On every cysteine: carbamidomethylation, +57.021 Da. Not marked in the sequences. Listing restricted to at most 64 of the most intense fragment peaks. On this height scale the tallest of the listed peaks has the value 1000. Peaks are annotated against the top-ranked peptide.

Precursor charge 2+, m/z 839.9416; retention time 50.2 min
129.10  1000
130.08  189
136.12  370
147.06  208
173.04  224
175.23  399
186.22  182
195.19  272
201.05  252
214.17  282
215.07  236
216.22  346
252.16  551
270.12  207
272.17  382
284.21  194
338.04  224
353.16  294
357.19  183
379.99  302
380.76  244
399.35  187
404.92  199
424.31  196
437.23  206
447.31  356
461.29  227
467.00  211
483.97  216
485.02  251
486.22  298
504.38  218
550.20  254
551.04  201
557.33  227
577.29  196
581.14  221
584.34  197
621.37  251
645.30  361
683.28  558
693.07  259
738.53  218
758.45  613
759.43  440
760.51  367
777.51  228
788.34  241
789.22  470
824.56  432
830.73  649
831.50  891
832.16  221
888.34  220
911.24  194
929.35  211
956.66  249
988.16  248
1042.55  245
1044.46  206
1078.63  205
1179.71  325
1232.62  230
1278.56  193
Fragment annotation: y1 at 175.23; y4 at 447.31; b2 at 270.12; b3 at 357.19; b4 at 486.22; b8 at 956.66; b10 at 1232.62; b2-H2O at 252.16; a1 at 129.10; precursor-H2O²⁺ at 830.73
Putative IDs:
1. RISELVEEFESGKR, probability 90%
Modified residues: none
Molecular formula: C72H119N21O25
Error: +0.0 ppm
Source protein: Leucine--tRNA ligase (leuS, A0R7H5)
Residues: 187-200
Precursor neutral mass: 1677.869 Da
Residues the ladder does not order: R1-I2, L5-E8, F9-E10, S11-K13

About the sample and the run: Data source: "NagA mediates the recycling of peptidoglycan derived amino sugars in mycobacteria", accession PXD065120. Material from Mycolicibacterium smegmatis was analysed. Sample details: material: whole cells; medium: Middlebrook 7H9; time: mid-exponential phase (OD600 0.8); genotype: nagA deletion mutant. Peptides were generated by digestion with trypsin. Instrument of acquisition: Orbitrap Fusion. Fragment masses are of low resolution, good to about 0.5 m/z.